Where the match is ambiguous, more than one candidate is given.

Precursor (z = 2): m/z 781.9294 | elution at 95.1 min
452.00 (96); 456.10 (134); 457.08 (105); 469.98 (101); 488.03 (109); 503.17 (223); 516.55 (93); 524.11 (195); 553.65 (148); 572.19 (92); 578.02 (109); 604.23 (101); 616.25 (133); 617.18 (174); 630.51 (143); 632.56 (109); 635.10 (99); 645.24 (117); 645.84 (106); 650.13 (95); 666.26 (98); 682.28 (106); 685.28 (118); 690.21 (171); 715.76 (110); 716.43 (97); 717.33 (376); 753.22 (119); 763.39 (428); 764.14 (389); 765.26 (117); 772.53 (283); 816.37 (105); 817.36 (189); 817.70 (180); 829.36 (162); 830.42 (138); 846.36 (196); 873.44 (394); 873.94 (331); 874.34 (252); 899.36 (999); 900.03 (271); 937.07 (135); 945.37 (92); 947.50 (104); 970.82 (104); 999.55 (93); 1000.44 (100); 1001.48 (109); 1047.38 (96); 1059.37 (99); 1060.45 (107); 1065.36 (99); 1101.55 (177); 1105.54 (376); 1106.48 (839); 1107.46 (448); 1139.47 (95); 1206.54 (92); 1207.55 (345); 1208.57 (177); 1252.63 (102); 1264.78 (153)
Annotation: [(503.17, "y5"), (616.25, "y6"), (690.21, "b6"), (717.33, "y7"), (816.37, "y8"), (829.36, "b8-NH3"), (846.36, "b8"), (873.44, "y9"), (947.50, "b9"), (1060.45, "b10"), (1101.55, "y11")]
Rank 1: NLAYDIGVTIGTIGR (very high, 99%)
Mods: none
Elemental formula: C69H115N19O22
Monoisotopic mass: 1561.8464 Da
Precursor mass error: -1.4 ppm
Cleavages seen: 6 of 14
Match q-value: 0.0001
Residues the ladder does not order: N1-Y4, D5-I6, G11-R15

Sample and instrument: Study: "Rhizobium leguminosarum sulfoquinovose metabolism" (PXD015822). The analysed material came from Rhizobium cf. leguminosarum. Whole-cell lysates in SDS buffer, acetone precipitation, urea/thiourea resuspension, TCEP reduction, chloroacetamide alkylation, overnight trypsin digestion, C18 StageTip cleanup; label-free DDA on LTQ Orbitrap Elite. Sample conditions: material: whole cell lysate; treatment: sulfoquinovose. Proteolytic enzyme: trypsin. How were the spectra acquired? On LTQ Orbitrap Elite, using CID. Expect fragment mass errors of up to 0.5 m/z.